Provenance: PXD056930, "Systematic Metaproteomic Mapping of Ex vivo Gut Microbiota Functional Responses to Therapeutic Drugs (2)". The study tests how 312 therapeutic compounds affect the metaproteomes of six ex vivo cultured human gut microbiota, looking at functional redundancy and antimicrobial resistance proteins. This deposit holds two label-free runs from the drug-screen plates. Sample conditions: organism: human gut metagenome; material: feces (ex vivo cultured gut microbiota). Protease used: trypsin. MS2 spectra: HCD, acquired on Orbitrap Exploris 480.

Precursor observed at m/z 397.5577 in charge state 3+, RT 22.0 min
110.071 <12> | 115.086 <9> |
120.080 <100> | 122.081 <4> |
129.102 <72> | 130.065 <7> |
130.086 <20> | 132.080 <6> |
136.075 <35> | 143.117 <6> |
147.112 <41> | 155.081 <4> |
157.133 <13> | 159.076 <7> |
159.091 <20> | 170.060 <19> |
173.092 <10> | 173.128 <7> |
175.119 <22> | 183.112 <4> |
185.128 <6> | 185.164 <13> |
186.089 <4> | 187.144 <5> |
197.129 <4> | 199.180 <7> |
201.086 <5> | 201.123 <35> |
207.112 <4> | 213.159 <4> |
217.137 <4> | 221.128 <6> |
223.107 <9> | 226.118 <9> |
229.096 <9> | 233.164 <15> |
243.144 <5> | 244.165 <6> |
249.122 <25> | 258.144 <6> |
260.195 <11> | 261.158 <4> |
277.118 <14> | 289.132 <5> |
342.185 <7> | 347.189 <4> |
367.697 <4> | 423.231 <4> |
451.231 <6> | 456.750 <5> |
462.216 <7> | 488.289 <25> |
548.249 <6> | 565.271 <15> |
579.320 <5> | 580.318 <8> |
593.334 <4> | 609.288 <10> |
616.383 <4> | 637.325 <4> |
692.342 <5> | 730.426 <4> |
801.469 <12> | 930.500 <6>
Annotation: immonium F = 120.080, y1-H2O = 129.102, y1-NH3 = 130.086, y1 = 147.112, a2 = 233.164, y2 = 260.195, b2 = 261.158, internal-PML = 342.185, y8-H2O++ = 456.750, y4 = 488.289, y5 = 616.383, y6 = 730.426, y7 = 801.469, y8 = 930.500
Possible sequences: {"IFEANKPMLK": "firm"}
Modified residues: none; Elemental formula: C55H91N13O14S; Intensity explained: 42%; Bonds covered: 7 of 9; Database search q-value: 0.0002; Neutral mass: 1189.651 Da; Order not fixed by the main ion series: I1-F2, P7-M8